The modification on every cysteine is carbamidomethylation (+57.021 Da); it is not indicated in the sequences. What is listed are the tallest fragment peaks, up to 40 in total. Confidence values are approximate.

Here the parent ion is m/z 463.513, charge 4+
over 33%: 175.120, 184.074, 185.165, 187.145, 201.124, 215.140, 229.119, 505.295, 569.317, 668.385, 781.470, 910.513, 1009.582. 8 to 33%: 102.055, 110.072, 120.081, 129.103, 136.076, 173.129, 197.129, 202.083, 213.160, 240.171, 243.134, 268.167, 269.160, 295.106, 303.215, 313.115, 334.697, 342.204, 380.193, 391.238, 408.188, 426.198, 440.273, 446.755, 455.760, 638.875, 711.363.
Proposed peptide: unidentified

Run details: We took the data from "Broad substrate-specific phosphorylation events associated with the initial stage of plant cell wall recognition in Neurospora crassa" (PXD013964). Sample species: Neurospora crassa. The sample: strain: FGSC 2489; genotype: wild type; medium: Vogel's salts, pre-grown on 2% sucrose; treatment: cellobiose; dose: 0.5%; time: 2 minute. Digestion protease: trypsin. The measurements were made on Q Exactive.